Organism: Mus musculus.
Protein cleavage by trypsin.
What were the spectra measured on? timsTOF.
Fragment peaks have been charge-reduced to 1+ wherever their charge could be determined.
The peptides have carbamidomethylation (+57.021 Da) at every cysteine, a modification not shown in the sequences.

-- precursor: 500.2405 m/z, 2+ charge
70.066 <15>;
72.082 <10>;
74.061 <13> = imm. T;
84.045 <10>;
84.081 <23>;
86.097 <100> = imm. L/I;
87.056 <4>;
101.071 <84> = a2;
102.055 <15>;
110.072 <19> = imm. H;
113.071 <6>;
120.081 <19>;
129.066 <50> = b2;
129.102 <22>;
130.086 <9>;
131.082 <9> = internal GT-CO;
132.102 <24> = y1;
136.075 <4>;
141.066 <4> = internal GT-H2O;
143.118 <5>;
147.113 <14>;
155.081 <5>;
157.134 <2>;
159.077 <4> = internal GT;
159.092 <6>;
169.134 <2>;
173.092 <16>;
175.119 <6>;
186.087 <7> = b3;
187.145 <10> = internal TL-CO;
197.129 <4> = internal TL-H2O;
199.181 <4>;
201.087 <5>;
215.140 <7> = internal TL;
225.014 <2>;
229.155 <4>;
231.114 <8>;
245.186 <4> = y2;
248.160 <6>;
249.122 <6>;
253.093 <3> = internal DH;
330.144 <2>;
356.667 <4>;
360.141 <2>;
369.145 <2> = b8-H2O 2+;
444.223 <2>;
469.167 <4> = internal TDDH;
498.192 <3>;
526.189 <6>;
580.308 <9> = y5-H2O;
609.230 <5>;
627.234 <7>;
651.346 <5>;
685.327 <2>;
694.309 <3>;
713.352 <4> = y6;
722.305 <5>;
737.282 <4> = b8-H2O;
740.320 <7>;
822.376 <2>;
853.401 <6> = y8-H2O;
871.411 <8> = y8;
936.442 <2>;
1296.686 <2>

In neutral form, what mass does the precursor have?
Taking the proton mass 1.00728 off the m/z and then multiplying by 2 gives 998.466 Da.

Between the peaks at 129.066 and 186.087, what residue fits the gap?
Observed difference: 57.021. Matching residue: glycine (G). Residue mass: 57.021.

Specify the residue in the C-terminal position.
That is leucine or isoleucine (L/I).

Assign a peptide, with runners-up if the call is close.
GAGTDDHTLI (confidence 98%)

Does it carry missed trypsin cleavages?
There are none.

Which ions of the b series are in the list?
b2 and b3.

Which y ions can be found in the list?
y1, y2, y6 and y8.

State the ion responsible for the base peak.
Identity of m/z 86.097: imm. L/I - the immonium ion of leucine or isoleucine.